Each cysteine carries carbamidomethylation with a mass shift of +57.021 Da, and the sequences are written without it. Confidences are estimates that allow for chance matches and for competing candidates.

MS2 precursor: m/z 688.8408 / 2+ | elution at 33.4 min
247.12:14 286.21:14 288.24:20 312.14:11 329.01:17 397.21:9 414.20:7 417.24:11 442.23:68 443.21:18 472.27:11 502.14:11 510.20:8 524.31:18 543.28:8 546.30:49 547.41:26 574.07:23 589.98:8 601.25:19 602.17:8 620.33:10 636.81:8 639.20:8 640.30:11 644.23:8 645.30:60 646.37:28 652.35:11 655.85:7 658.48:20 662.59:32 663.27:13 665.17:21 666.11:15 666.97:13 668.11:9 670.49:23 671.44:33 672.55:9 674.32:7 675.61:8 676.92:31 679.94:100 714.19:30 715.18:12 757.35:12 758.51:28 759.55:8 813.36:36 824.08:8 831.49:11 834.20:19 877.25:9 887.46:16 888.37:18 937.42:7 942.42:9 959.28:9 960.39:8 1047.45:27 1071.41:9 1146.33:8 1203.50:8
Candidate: ETVCEIVEEIR [almost certain]
Modifications: only the fixed ones; Chemical formula: C57H97N15O22S; Mass error: +1.2 ppm; Intensity explained: 44%; Bond coverage: 8 of 10; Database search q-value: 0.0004; Protein: HAD family hydrolase (B2M23_10175, A0AAC9QU02); Residues whose order the peaks leave open: E1-T2, I10-R11
Peak assignments: 288.24 y_2, 312.14 b_3-H2O, 417.24 y_3, 472.27 b_4-H2O, 524.31 y_8^2+, 546.30 y_4, 574.07 y_9^2+, 601.25 b_5-H2O, 602.17 b_5-H2O isotope, 645.30 y_5, 646.37 y_5 isotope, 679.94 p-H2O^2+, 758.51 y_6, 759.55 y_6 isotope, 813.36 b_7-H2O, 831.49 b_7, 887.46 y_7, 942.42 b_8-H2O, 960.39 b_8, 1047.45 y_8, 1071.41 b_9-H2O

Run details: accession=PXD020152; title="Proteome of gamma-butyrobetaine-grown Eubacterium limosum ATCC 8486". Sample origin: Eubacterium limosum. The sample: strain: ATCC 8486; genome: CP019962.1; material: cells; treatment: gamma-butyrobetaine as growth substrate; dose: 50 mM; medium: defined anaerobic low salt medium. Digestion enzyme: trypsin. For these measurements the instrument was Orbitrap Fusion. Fragment m/z values are accurate only to about 0.5.